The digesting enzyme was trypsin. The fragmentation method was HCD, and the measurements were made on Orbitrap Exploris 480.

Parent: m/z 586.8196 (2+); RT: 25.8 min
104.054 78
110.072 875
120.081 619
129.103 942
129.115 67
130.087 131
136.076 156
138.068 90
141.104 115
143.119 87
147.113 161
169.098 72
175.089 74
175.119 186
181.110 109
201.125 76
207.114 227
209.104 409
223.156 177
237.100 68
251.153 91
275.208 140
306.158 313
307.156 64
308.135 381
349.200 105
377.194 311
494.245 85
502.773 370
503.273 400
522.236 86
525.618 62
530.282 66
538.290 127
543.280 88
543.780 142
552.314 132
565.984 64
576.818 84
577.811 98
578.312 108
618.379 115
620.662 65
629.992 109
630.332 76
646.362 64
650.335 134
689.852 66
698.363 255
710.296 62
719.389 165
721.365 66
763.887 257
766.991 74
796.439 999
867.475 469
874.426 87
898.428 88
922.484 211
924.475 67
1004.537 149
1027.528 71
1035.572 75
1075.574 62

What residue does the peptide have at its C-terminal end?
That is lysine (K).

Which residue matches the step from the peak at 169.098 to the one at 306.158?
The gap equals 137.060 and corresponds to histidine (H), which has a residue mass of 137.059.

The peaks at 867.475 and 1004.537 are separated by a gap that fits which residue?
gap=137.062; residue=histidine (H); residue mass=137.059

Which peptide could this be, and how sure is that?
PAHAPFGGYKK
Confidence: 0.99

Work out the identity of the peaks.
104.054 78 ?
110.072 875 Imm-H
120.081 619 Imm-F
129.103 942 y1-H2O
129.115 67 ?
130.087 131 y1-NH3
136.076 156 Imm-Y
138.068 90 ?
141.104 115 a2
143.119 87 ?
147.113 161 y1
169.098 72 b2
175.089 74 ?
175.119 186 ?
181.110 109 AH-CO internal
201.125 76 ?
207.114 227 ?
209.104 409 AH internal
223.156 177 ?
237.100 68 ?
251.153 91 ?
275.208 140 y2
306.158 313 b3
307.156 64 ?
308.135 381 ?
349.200 105 a4
377.194 311 b4
494.245 85 ?
502.773 370 y9^2
503.273 400 y9^2 iso1
522.236 86 PFGGY internal
525.618 62 ?
530.282 66 ?
538.290 127 y10^2
543.280 88 ?
543.780 142 ?
552.314 132 y5
565.984 64 ?
576.818 84 ?
577.811 98 precursor-H2O^2
578.312 108 precursor-H2O^2 iso1
618.379 115 ?
620.662 65 ?
629.992 109 ?
630.332 76 ?
646.362 64 ?
650.335 134 PFGGYK internal
689.852 66 ?
698.363 255 ?
710.296 62 ?
719.389 165 ?
721.365 66 ?
763.887 257 ?
766.991 74 ?
796.439 999 y7
867.475 469 y8
874.426 87 ?
898.428 88 b9
922.484 211 ?
924.475 67 ?
1004.537 149 y9
1027.528 71 ?
1035.572 75 ?
1075.574 62 y10

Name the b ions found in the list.
b2, b3, b4 and b9.

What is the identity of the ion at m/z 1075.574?
m/z 1075.574: y10, the last 10 residues (AHAPFGGYKK), charge 1+.

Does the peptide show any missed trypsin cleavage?
1; cleavage was missed after K10.